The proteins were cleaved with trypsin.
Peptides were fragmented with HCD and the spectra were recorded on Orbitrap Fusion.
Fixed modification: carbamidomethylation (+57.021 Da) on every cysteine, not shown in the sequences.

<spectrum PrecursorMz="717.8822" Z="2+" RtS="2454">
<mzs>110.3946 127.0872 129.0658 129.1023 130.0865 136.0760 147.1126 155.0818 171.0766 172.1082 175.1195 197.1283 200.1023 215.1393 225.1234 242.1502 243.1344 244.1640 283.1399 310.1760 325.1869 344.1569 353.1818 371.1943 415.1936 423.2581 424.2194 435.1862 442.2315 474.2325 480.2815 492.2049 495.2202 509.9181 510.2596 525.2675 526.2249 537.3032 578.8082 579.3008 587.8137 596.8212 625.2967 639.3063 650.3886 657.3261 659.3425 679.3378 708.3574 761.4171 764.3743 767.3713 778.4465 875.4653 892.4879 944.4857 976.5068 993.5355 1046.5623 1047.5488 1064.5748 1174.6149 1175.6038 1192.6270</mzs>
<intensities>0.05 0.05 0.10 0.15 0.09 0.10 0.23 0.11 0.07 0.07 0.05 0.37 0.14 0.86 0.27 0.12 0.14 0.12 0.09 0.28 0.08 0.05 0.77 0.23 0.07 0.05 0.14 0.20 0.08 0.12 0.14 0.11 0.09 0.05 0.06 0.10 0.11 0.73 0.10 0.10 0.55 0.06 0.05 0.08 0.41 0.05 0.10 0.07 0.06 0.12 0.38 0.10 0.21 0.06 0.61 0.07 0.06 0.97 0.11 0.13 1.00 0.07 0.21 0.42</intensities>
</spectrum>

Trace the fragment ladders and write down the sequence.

Taking the precursor at m/z 717.8822 with its charge of 2+, we get a neutral mass of 1433.750 Da.

y ladder as read from the C-terminus, with water plus a proton (19.018) as the base:
y1 147.1126: +128.0948 = K
y2 310.1760: +163.0634 = Y
y3 423.2581: +113.0821 = L/I
y4 480.2815: +57.0234 = G
y5 537.3032: +57.0217 = G
y6 650.3886: +113.0854 = L/I
y7 778.4465: +128.0579 = Q
y8 892.4879: +114.0414 = N
y9 993.5355: +101.0476 = T
y10 1064.5748: +71.0393 = A
y11 1192.6270: +128.0522 = Q
Beyond the last y ion, up to the whole peptide (MH+): 242.13 = possibly E + L/I, or K + N

Start at 1.007 (a proton) and follow the b series from the N-terminus:
b2 243.1344: +242.1271 = possibly E + L/I, or K + N
b3 371.1943: +128.0599 = Q
b4 442.2315: +71.0372 = A
b6 657.3261: +215.0946 = possibly N + T, or Q + S

Reading, N- to C-terminus: <gap 242.1271>QATNQLGGLYK (unresolved stretches are given as masses). Each L may be isoleucine.

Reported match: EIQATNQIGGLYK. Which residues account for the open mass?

242.1271: EI, 242.127 by calculation
Peptide mass: 1433.751 Da (calculated).

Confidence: near certain, 99%
Peak labels:
| m/z | ion |
|---|---|
| 129.1023 | y1-H2O+ |
| 130.0865 | y1-NH3+ |
| 136.0760 | Imm-Y |
| 147.1126 | y1+ |
| 172.1082 | int. QA-CO |
| 200.1023 | int. QA |
| 215.1393 | a2+ |
| 225.1234 | b2-H2O+ |
| 242.1502 | int. IQ |
| 243.1344 | b2+ |
| 310.1760 | y2+ |
| 344.1569 | int. TNQ |
| 353.1818 | b3-H2O+ |
| 371.1943 | b3+ |
| 415.1936 | int. QATN |
| 423.2581 | y3+ |
| 424.2194 | b4-H2O+ |
| 442.2315 | b4+ |
| 480.2815 | y4+ |
| 525.2675 | b5-H2O+ |
| 537.3032 | y5+ |
| 587.8137 | y11-H2O++ |
| 596.8212 | y11++ |
| 639.3063 | b6-H2O+ |
| 650.3886 | y6+ |
| 657.3261 | b6+ |
| 761.4171 | y7-NH3+ |
| 767.3713 | b7-H2O+ |
| 778.4465 | y7+ |
| 875.4653 | y8-NH3+ |
| 892.4879 | y8+ |
| 976.5068 | y9-NH3+ |
| 993.5355 | y9+ |
| 1046.5623 | y10-H2O+ |
| 1047.5488 | y10-NH3+ |
| 1064.5748 | y10+ |
| 1174.6149 | y11-H2O+ |
| 1175.6038 | y11-NH3+ |
| 1192.6270 | y11+ |